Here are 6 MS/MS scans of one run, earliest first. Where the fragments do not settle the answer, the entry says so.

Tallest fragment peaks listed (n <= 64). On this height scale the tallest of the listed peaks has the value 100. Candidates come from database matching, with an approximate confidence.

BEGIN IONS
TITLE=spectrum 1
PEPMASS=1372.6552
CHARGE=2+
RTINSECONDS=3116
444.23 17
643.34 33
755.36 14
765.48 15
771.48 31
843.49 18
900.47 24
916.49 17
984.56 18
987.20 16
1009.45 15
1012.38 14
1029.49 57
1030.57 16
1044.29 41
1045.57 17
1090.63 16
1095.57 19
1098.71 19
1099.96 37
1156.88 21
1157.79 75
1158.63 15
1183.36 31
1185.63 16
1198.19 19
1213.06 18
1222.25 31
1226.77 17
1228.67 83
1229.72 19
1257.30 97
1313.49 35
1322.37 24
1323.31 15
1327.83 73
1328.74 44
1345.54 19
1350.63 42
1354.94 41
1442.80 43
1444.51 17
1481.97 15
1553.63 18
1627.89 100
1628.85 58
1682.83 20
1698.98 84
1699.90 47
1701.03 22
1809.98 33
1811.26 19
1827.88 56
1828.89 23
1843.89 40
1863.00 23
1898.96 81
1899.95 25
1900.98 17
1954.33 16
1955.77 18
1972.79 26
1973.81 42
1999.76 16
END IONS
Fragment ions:
444.23	y4
643.34	y6
771.48	y7
900.47	y8
1029.49	y9
1228.67	y11
1327.83	y12
1442.80	y13
1627.89	y15
1698.98	y16
1827.88	y17
1898.96	y18
1044.29	y20++
1257.30	y24++
916.49	b9
1045.57	b10
1843.89	b18
987.20	b19++
1098.71	b11-H2O
1157.79	y22++ or y10
1030.57	y9 13C
1229.72	y11 13C
1328.74	y12 13C
1628.85	y15 13C
1699.90	y16 13C
1828.89	y17 13C
1899.95	y18 13C
Top candidate: TEAQVQSTAEAGQDVAKEEQAQEPAK isolated at M+1
How sure: near certain, 99%
Protein's organism: Bacillus subtilis
Neutral mass: 2743.296 Da (M+1 peak)

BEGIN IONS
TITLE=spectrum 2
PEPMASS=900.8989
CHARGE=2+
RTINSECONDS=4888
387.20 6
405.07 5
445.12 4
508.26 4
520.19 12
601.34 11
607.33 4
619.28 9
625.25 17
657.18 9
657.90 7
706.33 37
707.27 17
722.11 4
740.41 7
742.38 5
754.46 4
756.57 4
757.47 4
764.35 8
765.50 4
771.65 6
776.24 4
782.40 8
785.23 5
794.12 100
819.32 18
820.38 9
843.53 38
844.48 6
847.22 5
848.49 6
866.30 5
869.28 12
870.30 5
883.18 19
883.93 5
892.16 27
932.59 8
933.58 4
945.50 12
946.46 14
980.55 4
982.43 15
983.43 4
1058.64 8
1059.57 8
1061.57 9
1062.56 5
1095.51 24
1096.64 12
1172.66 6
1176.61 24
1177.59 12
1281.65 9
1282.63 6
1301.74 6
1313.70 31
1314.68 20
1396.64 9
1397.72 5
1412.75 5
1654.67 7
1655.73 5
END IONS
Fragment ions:
405.07	y3
520.19	y4
706.33	y5
819.32	y6
932.59	y7
1061.57	y8
1176.61	y9
1313.70	y10
657.18	y10++
1412.75	y11
843.53	y14++
625.25	b6
740.41	b7
869.28	b8
982.43	b9
1095.51	b10
1281.65	b11
1396.64	b12
1654.67	b14
387.20	y3-H2O
607.33	b6-H2O
892.16	prec-H2O++
707.27	y5 13C
820.38	y6 13C
870.30	b8 13C
933.58	y7 13C
983.43	b9 13C
1062.56	y8 13C
1096.64	b10 13C
1177.59	y9 13C
1282.63	b11 13C
1314.68	y10 13C
1397.72	b12 13C
1655.73	b14 13C
Top candidate: N(+0.98)GSEVHDEIIWDEEK
How sure: near certain, 98%
Protein's organism: Bacillus subtilis
Neutral mass: 1799.783 Da

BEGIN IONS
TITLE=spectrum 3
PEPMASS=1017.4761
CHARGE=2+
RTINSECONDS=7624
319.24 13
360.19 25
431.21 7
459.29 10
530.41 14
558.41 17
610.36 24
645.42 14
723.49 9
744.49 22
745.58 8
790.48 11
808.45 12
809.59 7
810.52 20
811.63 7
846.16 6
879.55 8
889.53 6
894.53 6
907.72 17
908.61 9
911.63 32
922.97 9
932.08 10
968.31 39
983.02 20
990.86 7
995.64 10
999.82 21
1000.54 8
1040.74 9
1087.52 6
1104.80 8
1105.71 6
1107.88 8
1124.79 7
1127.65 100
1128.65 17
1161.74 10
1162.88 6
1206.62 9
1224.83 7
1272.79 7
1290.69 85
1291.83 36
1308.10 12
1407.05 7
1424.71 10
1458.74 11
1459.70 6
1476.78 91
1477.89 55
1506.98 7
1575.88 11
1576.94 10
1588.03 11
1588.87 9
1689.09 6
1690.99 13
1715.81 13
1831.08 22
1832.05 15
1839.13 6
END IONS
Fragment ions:
319.24	y3
610.36	y5
723.49	y6
810.52	y7
911.63	y8
1040.74	y9
1127.65	y10
1290.69	y11
1476.78	y12
1575.88	y13
1690.99	y14
846.16	y14++
968.31	y16++
459.29	b4
558.41	b5
744.49	b6
907.72	b7
1224.83	b10
1424.71	b12
1715.81	b14
1831.08	b15
894.53	y8-NH3
1272.79	y11-H2O
1458.74	y12-H2O
889.53	b7-H2O
1206.62	b10-H2O
431.21	a4
530.41	a5
879.55	a7
745.58	b6 13C
811.63	y7 13C
908.61	b7 13C
1128.65	y10 13C
1291.83	y11 13C
1477.89	y12 13C
1576.94	y13 13C
1832.05	b15 13C
Top candidate: VPFDVWYSETSLYQN(+0.98)GK
How sure: near certain, 98%
Protein's organism: Bacillus subtilis
Neutral mass: 2032.938 Da

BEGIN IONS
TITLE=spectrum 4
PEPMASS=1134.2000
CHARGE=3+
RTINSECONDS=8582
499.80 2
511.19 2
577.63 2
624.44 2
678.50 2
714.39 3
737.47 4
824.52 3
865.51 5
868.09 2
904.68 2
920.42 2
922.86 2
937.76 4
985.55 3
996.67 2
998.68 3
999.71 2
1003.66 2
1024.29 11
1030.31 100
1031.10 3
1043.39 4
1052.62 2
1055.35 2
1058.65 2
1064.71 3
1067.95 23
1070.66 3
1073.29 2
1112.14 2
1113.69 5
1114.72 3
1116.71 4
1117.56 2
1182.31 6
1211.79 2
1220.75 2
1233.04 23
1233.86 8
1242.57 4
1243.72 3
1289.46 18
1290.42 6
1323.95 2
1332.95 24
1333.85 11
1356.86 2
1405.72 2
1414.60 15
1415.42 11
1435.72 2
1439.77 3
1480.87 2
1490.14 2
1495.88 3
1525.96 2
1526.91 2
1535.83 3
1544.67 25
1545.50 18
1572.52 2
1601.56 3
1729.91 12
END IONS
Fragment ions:
714.39	y6
998.68	y9
1113.69	y10
1242.57	y11
985.55	y18++
1043.39	y19++
1182.31	y21++
1233.04	y22++
1289.46	y23++
1332.95	y24++
1414.60	y25++
1495.88	y26++
1544.67	y27++
1030.31	y27+++
1067.95	y28+++
737.47	b6
824.52	b7
1323.95	y24-H2O++
999.71	y9 13C
1114.72	y10 13C
1243.72	y11 13C
Top candidate: AELPYYSLTDYDTLTEVALEN(+0.98)GNIHSDDLK
How sure: very likely, 90%
Also possible: AELPYYSLTDYDTLTEVALENGN(+0.98)IHSDDLK (long shot, 5%)
These differ only in where the modification sits.
Protein's organism: Bacillus subtilis
Neutral mass: 3399.578 Da

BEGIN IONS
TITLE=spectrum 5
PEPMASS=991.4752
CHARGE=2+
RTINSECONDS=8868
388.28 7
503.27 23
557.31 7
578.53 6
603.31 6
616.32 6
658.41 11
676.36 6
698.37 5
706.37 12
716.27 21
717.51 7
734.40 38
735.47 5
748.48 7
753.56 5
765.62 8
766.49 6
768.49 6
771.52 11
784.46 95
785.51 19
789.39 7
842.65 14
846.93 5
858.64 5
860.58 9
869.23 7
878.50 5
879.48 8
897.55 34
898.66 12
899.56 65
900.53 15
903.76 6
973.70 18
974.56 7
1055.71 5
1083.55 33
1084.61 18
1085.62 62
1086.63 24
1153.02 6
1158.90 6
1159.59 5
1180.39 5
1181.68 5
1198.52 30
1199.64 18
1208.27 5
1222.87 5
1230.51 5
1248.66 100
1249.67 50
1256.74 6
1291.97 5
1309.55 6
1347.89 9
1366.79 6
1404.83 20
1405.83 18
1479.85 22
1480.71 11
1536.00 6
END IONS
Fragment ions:
388.28	y3
503.27	y4
616.32	y5
784.46	y7
899.56	y8
1085.62	y9
1248.66	y10
1347.89	y11
1404.83	y12
768.49	y13++
734.40	b7
897.55	b8
1083.55	b9
1198.52	b10
1366.79	b12
1479.85	b13
716.27	b7-H2O
879.48	b8-H2O
706.37	a7
735.47	b7 13C
785.51	y7 13C
898.66	b8 13C
900.53	y8 13C
1084.61	b9 13C
1086.63	y9 13C
1199.64	b10 13C
1249.67	y10 13C
1405.83	y12 13C
1480.71	b13 13C
Top candidate: GLEFMGVYWDPALN(+0.98)NVR
How sure: likely, 80%
Also possible: GLEFMGVYWDPALNN(+0.98)VR (long shot, 20%)
These differ only in where the modification sits.
Protein's organism: Bacillus subtilis
Neutral mass: 1980.936 Da

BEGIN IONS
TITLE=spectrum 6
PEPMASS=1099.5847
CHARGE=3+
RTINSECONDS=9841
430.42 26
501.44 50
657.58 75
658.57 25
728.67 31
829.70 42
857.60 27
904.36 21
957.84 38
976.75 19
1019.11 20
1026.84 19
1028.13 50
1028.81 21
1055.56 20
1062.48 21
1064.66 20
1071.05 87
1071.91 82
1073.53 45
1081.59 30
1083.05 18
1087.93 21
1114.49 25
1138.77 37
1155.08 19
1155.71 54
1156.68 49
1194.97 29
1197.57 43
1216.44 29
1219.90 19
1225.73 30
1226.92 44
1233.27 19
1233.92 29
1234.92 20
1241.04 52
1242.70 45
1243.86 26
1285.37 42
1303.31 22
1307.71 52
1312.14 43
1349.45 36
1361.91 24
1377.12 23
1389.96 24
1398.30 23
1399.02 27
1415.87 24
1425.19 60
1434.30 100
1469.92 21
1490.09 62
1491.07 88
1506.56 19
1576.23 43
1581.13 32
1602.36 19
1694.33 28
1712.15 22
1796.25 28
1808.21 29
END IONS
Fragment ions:
430.42	y4
501.44	y5
657.58	y7
728.67	y8
829.70	y9
957.84	y10
1233.92	y12
1361.91	y13
1490.09	y15
1028.13	y20++
857.60	b8
1155.71	b11
1242.70	b12
1114.49	b21++
1285.37	b24++
1349.45	b26++
1399.02	b27++
1491.07	b29++
1576.23	b31++
1415.87	y14-NH3
1155.08	y23-H2O++
1389.96	b27-H2O++
1225.73	b23-H2O++ or b12-NH3
658.57	y7 13C
1156.68	b11 13C
1243.86	b12 13C
Top candidate: GNQMPDDVNALSPQ(+0.98)IIIGAQYIQTAGVALGLK
How sure: toss-up, 40%
Also possible: GNQMPDDVNALSPQ(+0.98)IIIGAQYIQTAGVALGIK (toss-up, 40%)
Mass alone cannot separate the I and L versions.
Neutral mass: 3295.732 Da

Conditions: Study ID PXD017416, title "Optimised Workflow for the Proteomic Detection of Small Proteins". Sample source (organism): Bacillus subtilis subsp. subtilis str. 168. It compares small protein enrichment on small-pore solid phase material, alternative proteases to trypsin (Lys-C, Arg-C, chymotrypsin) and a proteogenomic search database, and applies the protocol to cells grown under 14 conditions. Sample details: strain: 168 trp+; material: cells; extract: trypsin digest; method: LTQ Orbitrap Elite, CID. Digest: trypsin. Ion dissociation was performed by CID. MS2 resolution: low (0.5 m/z tolerance).